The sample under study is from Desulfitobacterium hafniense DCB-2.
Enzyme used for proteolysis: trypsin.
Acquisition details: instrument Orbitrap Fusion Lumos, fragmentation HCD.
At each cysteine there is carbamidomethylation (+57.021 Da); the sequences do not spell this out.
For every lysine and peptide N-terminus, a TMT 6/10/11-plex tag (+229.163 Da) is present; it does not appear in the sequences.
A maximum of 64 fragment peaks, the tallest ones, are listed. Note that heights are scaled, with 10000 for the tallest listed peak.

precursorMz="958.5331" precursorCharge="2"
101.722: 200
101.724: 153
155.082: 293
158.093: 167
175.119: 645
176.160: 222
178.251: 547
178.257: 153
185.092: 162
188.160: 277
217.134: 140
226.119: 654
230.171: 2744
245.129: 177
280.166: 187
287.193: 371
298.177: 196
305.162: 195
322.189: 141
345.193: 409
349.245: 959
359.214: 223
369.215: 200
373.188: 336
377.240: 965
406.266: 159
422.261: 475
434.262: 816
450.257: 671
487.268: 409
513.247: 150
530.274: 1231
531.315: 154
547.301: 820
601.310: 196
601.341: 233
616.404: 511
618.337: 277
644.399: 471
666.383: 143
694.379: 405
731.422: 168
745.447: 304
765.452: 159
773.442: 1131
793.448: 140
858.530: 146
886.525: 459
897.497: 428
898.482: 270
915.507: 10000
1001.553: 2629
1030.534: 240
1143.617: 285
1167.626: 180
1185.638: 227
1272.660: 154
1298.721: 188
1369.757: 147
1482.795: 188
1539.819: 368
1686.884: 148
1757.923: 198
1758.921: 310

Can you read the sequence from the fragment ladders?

At charge 2+, a precursor m/z of 958.5331 gives a neutral mass of 1915.052 Da.

For the y series, read from the C-terminus and start from water plus a proton (19.018):
y1 175.119: +156.101 = R
y2 322.189: +147.070 = F
y 547.301: +225.112 = a gap consistent with P + Q
y 618.337: +71.036 = A
y 731.422: +113.085 = L/I
y 915.507: +184.085 = a gap consistent with P + S
y 1030.534: +115.027 = D
y 1143.617: +113.083 = L/I
y 1272.660: +129.043 = E
y 1482.795: +210.135 = a gap consistent with L/I + P
y 1539.819: +57.024 = G
Whole peptide (MH+) minus the last y ion: 376.24 = F with the terminal +229.16

b ladder, starting at 1.007 for a proton, read from the N-terminus:
b1 377.240: +376.233 = F with the terminal +229.16
b2 434.262: +57.022 = G
b3 531.315: +97.053 = P
b4 644.399: +113.084 = L/I
b5 773.442: +129.043 = E
b6 886.525: +113.083 = L/I
b7 1001.553: +115.028 = D
b9 1185.638: +184.085 = a gap consistent with P + S
b10 1298.721: +113.083 = L/I
b11 1369.757: +71.036 = A

Combined: FGPLELD{184.085}LA{225.112}FR. These steps give only the mass of each gap. Leu and Ile weigh the same, so both are written L.

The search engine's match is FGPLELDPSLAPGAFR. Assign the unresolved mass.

Gap 184.085 -> PS (184.085)
Gap 225.112 -> PGA (225.111)
Its calculated mass is 1915.041 Da, and the precursor gives 1915.052.

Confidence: confident, 99%
Peak identities: 155.08: internal-GP | 158.09: y1-NH3 | 175.12: y1 | 185.09: internal-PS | 226.12: internal-APG | 230.17: cleaved tag | 280.17: internal-PSL-H2O | 298.18: internal-PSL | 305.16: y2-NH3 | 322.19: y2 | 349.25: a1 | 369.22: internal-PSLA | 373.19: internal-PGAF | 377.24: b1 | 406.27: a2 | 434.26: b2 | 530.27: y5-NH3 | 531.32: b3 | 547.30: y5 | 601.31: y6-NH3 | 616.40: a4 | 618.34: y6 | 644.40: b4 | 731.42: y7 | 745.45: a5 | 773.44: b5 | 858.53: a6 | 886.53: b6 | 897.50: y9-H2O | 898.48: y9-NH3 | 915.51: y9 | 1001.55: b7 | 1030.53: y10 | 1143.62: y11 | 1167.63: b9-H2O | 1185.64: b9 | 1272.66: y12 | 1298.72: b10 | 1369.76: b11 | 1482.80: y14 | 1539.82: y15